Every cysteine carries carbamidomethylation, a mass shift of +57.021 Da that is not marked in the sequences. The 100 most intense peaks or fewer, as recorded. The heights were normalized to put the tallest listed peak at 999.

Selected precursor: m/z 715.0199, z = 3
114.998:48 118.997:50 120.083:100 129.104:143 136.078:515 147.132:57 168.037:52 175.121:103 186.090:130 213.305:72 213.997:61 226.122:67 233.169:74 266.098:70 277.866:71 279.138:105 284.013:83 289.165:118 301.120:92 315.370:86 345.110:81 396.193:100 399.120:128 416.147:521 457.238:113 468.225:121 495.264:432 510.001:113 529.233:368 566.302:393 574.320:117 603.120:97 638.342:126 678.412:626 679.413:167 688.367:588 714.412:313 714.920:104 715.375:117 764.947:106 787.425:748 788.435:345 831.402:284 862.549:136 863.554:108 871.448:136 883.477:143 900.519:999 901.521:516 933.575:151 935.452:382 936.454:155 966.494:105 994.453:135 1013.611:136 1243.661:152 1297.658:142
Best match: DLGDGQKANDDIIVNWVNR at M+1 (prob. 85%)
Mods: none
Elemental formula: C91H144N28O32
Share of listed intensity explained: 42%
Bonds covered: 9 of 18
Ion assignments: 175.121 -> y1 | 289.165 -> y2 | 301.120 -> int(DGQ) | 345.110 -> int(NDD) | 416.147 -> int(ANDD) | 457.238 -> int(DDII) | 574.320 -> y4 | 688.367 -> y5 | 787.425 -> y6 | 788.435 -> y6 M+1 | 871.448 -> y15^2 | 883.477 -> y7-NH3 | 900.519 -> y7 | 901.521 -> y7 M+1 | 1013.611 -> y8 | 1243.661 -> y10

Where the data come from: Material from Homo sapiens was analysed. For these spectra the fragmentation method was HCD.